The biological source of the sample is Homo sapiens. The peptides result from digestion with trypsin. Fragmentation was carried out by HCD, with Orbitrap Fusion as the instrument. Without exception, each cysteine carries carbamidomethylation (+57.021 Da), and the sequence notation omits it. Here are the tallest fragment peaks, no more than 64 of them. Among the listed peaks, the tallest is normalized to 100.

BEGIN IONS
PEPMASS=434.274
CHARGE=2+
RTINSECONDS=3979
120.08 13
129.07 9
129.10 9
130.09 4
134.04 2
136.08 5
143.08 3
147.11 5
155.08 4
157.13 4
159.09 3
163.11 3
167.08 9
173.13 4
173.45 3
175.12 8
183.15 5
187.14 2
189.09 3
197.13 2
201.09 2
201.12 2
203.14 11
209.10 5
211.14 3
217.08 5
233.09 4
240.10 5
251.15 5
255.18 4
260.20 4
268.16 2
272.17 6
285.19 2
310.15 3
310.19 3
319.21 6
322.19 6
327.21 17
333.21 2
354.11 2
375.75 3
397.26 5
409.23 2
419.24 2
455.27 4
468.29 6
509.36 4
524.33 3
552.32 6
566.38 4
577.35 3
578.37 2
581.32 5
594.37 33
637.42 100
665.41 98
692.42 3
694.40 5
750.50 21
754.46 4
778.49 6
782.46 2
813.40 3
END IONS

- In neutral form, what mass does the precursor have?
  Subtract 1.00728 from the m/z and multiply the result by 2: 866.533 Da.

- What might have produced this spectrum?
  LGRPIGALA
Estimated confidence: 95%

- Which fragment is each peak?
  203.14 y2 | 268.16 internal-PIG | 310.19 b3-NH3 | 327.21 b3 | 333.21 b7 2+ | 566.38 a6 | 577.35 b6-NH3 | 594.37 b6 | 637.42 a7 | 665.41 b7 | 750.50 a8 | 754.46 y8 | 778.49 b8

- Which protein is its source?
  Chromatin target of PRMT1 protein (CHTOP, Q9Y3Y2), residues 88 to 96.

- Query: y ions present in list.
  y2 and y8.

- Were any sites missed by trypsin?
  It has none.